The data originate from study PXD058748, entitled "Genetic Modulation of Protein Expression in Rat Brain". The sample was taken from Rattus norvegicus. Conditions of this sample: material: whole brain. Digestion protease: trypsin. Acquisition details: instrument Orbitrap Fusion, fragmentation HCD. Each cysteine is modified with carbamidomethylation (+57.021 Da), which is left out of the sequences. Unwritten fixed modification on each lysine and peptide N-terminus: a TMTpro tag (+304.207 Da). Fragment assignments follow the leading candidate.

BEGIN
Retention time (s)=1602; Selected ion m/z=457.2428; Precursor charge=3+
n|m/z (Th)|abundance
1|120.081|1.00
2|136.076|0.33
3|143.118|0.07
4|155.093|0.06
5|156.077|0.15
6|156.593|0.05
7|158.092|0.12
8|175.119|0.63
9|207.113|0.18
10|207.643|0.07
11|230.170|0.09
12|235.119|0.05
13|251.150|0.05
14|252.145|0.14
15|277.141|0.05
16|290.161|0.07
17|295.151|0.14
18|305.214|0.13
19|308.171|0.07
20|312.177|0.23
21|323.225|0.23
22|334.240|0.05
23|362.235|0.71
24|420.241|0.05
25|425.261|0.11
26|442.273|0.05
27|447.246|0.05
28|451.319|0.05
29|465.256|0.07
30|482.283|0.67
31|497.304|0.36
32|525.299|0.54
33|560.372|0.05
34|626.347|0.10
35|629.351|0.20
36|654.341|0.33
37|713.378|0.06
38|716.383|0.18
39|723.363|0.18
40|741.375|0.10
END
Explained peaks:
- 120.081: immonium F
- 136.076: immonium Y
- 156.593: y2++
- 158.092: y1-NH3
- 175.119: y1
- 251.150: internal-IH
- 295.151: y2-NH3
- 305.214: intact tag
- 308.171: internal-GIH
- 312.177: y2
- 334.240: a1
- 362.235: b1
- 425.261: y3
- 465.256: y4-NH3
- 482.283: y4
- 497.304: a2
- 525.299: b2
- 626.347: a3
- 629.351: y5
- 654.341: b3
- 713.378: a4
- 716.383: y6
- 723.363: b4-H2O
- 741.375: b4
Proposed peptide: GYESFGIHR
Posterior probability: 99%
Modified residues: only the fixed ones | Calculated mass: 1368.7111 Da | Intensity explained: 82% | Backbone bonds with an ion: 8 of 8 | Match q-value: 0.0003